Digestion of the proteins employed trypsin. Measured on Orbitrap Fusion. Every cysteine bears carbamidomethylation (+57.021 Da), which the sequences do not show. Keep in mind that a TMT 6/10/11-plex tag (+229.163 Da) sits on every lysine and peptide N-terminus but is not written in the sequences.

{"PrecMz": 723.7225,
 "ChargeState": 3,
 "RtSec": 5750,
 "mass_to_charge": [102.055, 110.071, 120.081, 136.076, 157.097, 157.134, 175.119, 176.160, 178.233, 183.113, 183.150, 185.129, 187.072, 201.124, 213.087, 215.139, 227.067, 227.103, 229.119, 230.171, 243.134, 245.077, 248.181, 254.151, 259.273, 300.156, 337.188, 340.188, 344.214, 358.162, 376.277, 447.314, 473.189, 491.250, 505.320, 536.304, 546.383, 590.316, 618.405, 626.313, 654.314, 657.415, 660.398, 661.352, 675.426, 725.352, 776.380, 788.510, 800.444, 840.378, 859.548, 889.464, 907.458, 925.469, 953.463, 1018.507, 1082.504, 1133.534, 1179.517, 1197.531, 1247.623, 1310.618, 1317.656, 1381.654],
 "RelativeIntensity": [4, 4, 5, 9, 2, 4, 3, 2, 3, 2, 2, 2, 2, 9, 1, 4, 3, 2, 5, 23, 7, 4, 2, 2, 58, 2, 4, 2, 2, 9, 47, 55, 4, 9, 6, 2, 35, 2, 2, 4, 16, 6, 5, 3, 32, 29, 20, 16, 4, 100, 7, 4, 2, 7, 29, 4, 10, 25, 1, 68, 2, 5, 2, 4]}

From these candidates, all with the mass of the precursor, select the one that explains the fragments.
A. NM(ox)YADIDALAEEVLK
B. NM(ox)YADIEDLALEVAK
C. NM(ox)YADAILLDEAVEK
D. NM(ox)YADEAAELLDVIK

B; NM(ox)YADIEDLALEVAK.

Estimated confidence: confident
Labelled peaks: 840.378 (b5), 1197.531 (b8), 447.314 (y2), 376.277 (y1), 546.383 (y3), 675.426 (y4), 953.463 (b6), 725.352 (b4), 1133.534 (b8-64), 230.171 (cleaved tag), 776.380 (b5-64), 788.510 (y5), 654.314 (b3), 1082.504 (b7), 201.124 (int. DI-28), 136.076 (imm. Y), 358.162 (int. DIE), 491.250 (b2), 925.469 (a6), 859.548 (y6), 243.134 (int. IE), 657.415 (y4-18), 229.119 (int. DI), 1310.618 (b9), 1381.654 (b10), 889.464 (b6-64), 102.055 (imm. E), 245.077 (int. ED), 1018.507 (b7-64), 626.313 (a3), 473.189 (int. DIED), 157.134 (int. LA-28), 215.139 (int. IE-28), 661.352 (b4-64), 227.067 (int. ED-18), 344.214 (b1), 185.129 (int. LA), 1317.656 (b10-64), 590.316 (b3-64), 300.156 (int. ADI), 187.072 (int. AD), 1179.517 (b8-18)